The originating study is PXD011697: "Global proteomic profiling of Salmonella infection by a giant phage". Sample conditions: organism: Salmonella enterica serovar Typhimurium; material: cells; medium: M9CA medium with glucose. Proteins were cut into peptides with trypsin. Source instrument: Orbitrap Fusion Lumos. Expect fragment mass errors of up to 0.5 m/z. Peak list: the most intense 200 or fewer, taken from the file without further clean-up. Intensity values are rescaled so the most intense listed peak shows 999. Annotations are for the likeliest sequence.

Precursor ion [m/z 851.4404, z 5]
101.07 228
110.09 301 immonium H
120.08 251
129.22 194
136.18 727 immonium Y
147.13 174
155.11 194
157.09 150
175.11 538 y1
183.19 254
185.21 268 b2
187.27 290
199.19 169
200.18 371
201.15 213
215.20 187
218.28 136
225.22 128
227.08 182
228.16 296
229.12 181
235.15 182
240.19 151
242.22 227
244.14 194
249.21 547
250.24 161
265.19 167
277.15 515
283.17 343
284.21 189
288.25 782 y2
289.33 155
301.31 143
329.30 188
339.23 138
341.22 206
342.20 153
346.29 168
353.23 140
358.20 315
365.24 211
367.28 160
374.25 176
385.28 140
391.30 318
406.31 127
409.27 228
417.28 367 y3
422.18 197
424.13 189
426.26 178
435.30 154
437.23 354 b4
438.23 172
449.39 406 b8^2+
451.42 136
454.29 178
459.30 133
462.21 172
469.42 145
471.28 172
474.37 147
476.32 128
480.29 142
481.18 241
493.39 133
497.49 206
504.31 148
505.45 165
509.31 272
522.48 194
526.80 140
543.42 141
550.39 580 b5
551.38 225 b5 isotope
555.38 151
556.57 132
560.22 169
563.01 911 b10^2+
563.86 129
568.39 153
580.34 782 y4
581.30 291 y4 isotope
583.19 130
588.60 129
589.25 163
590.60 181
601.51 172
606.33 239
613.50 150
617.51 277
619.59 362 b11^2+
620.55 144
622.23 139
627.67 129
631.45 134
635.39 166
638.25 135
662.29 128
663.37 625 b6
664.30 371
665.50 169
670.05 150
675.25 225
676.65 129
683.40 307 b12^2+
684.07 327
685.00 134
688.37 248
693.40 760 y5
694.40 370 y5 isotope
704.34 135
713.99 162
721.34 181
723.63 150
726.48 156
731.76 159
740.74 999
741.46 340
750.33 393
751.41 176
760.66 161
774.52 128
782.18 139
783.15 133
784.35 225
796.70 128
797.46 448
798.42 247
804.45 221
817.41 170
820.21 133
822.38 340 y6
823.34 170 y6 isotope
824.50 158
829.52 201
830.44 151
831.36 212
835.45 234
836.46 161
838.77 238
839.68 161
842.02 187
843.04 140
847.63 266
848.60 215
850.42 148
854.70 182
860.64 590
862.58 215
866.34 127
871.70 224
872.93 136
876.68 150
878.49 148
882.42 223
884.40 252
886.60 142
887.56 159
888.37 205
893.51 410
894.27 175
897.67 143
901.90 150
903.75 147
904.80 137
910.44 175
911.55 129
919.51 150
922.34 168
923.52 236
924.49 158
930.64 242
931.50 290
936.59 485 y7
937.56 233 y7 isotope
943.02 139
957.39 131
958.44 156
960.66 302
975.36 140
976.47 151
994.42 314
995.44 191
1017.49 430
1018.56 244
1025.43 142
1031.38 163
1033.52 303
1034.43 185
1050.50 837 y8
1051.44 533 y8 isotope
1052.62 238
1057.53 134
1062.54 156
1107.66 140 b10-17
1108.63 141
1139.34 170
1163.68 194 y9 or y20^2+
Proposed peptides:
1. IADHLLPHLNLQNITSM(+15.99)AEQHQGVIQATINNELYEIR, probability 80%
2. IADHLLPHLNLQNITTM(+15.99)ADQHQGVIQATINNELYEIR, probability 20%
Observed mass: 4252.166 Da